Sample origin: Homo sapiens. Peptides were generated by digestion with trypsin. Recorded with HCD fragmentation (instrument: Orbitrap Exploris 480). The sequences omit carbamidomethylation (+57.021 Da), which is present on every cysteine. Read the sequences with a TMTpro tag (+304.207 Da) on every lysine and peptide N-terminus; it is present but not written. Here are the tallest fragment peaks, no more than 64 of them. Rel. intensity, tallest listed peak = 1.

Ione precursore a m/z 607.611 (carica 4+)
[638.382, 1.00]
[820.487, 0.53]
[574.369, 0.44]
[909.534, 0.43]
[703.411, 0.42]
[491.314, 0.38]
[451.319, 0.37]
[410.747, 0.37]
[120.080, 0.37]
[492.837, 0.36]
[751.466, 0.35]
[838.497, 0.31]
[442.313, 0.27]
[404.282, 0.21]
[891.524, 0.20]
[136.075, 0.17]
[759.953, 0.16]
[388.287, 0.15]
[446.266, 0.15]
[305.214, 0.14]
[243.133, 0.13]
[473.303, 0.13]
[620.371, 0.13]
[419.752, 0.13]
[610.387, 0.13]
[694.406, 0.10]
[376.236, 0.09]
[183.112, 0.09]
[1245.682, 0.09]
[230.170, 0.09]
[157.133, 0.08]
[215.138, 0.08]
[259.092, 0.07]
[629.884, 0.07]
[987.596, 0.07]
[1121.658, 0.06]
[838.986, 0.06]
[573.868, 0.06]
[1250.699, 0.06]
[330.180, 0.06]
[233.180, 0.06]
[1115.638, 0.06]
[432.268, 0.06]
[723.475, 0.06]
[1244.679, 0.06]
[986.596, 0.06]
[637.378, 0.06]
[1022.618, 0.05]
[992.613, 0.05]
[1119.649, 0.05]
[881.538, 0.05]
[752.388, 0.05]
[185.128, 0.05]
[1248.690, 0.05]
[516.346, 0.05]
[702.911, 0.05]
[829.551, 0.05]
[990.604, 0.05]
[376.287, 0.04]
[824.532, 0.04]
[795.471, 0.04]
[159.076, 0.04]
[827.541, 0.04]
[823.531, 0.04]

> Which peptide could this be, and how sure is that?
#1 VSFLSALEEYTKK: firm, 99%

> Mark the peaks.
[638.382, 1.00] b3
[820.487, 0.53] b5-H2O
[574.369, 0.44] y4(2+)
[909.534, 0.43] b6
[703.411, 0.42] y6(2+)
[491.314, 0.38] b2
[451.319, 0.37] y1
[410.747, 0.37] unassigned
[120.080, 0.37] immonium F
[492.837, 0.36] y3(2+)
[751.466, 0.35] b4
[838.497, 0.31] b5
[442.313, 0.27] y2(2+)
[404.282, 0.21] b1
[891.524, 0.20] b6-H2O
[136.075, 0.17] immonium Y
[759.953, 0.16] y7(2+)
[388.287, 0.15] unassigned
[446.266, 0.15] unassigned
[305.214, 0.14] whole tag
[243.133, 0.13] int. LE
[473.303, 0.13] b2-H2O
[620.371, 0.13] b3-H2O
[419.752, 0.13] unassigned
[610.387, 0.13] a3
[694.406, 0.10] y6-H2O(2+)
[376.236, 0.09] unassigned
[183.112, 0.09] unassigned
[1245.682, 0.09] unassigned
[230.170, 0.09] unassigned
[157.133, 0.08] int. AL-CO
[215.138, 0.08] int. LE-CO
[259.092, 0.07] int. EE
[629.884, 0.07] y5-H2O(2+)
[987.596, 0.07] unassigned
[1121.658, 0.06] unassigned
[838.986, 0.06] y9(2+)
[573.868, 0.06] unassigned
[1250.699, 0.06] unassigned
[330.180, 0.06] unassigned
[233.180, 0.06] unassigned
[1115.638, 0.06] unassigned
[432.268, 0.06] unassigned
[723.475, 0.06] a4
[1244.679, 0.06] unassigned
[986.596, 0.06] unassigned
[637.378, 0.06] unassigned
[1022.618, 0.05] b7
[992.613, 0.05] unassigned
[1119.649, 0.05] unassigned
[881.538, 0.05] a6
[752.388, 0.05] unassigned
[185.128, 0.05] int. AL
[1248.690, 0.05] unassigned
[516.346, 0.05] unassigned
[702.911, 0.05] unassigned
[829.551, 0.05] unassigned
[990.604, 0.05] unassigned
[376.287, 0.04] a1
[824.532, 0.04] unassigned
[795.471, 0.04] y8(2+)
[159.076, 0.04] int. SA
[827.541, 0.04] unassigned
[823.531, 0.04] unassigned

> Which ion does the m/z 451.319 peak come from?
m/z 451.319 is identified as y1, representing the last residue (K), charge 1+.

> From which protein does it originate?
Apolipoprotein A-I (APOA1, P02647), residues 251 to 263.